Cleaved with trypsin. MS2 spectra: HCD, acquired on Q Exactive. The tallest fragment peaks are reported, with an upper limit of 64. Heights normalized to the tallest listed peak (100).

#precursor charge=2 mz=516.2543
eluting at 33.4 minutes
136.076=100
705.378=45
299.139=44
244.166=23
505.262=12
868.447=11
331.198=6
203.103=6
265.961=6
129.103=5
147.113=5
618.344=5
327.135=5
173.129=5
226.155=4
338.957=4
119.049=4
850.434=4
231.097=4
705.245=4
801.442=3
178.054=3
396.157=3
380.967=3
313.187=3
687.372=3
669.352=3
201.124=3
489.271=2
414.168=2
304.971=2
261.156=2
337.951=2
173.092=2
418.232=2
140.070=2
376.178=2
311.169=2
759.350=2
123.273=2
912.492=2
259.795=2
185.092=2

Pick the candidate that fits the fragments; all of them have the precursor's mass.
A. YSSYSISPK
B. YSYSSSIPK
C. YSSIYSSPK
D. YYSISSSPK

Choose D, YYSISSSPK. A count of matched b and y ions gives 4 for A, 5 for B, 5 for C and 10 for D.

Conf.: 99%
Assigned peaks:
y1 +K: 147.113
y2 +P: 244.166
y3 +S: 331.198
y4 +S: 418.232
y5 +S: 505.262
y6 +I: 618.344
y7 +S: 705.378
y8 +Y: 868.447
b2 +YY: 327.135
b3 +S: 414.168
y1-18: 129.103
y2-18: 226.155
y3-18: 313.187
y7-18: 687.372
y8-18: 850.434
b3-18: 396.157
a2: 299.139
int SI-28: 173.129
int SP: 185.092
int SI: 201.124
Imm-Y: 136.076